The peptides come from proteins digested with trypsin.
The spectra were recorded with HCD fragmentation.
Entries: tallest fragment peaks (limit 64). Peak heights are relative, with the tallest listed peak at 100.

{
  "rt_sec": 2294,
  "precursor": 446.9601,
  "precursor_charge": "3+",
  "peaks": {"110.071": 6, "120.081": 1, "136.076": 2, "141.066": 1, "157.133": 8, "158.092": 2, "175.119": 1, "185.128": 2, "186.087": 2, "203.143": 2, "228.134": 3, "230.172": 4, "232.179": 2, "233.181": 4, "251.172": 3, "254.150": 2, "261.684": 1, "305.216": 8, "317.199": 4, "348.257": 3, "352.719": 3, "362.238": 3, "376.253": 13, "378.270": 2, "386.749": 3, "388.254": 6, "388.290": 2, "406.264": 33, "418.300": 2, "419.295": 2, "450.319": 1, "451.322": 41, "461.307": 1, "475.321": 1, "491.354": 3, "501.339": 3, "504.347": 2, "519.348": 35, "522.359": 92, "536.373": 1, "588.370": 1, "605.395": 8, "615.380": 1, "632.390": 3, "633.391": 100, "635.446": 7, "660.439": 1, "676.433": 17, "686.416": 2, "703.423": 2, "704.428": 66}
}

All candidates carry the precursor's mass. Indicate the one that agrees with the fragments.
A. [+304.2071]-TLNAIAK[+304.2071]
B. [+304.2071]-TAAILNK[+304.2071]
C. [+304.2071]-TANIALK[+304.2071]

Choice A ([+304.2071]-TLNAIAK[+304.2071]). Match counts for b and y ions: 8 for A, 2 for B and 4 for C.

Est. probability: 99%
Peaks accounted for:
157.13 int(AI-CO)
158.09 int(NA-CO)
185.13 int(AI)
186.09 int(NA)
228.13 int(LN)
261.68 y2++
305.22 tag ion
378.27 a1
406.26 b1
451.32 y1
491.35 a2
501.34 b2-H2O
504.35 y2-H2O
519.35 b2
522.36 y2
605.40 a3
615.38 b3-H2O
633.39 b3
635.45 y3
676.43 a4
686.42 b4-H2O
704.43 b4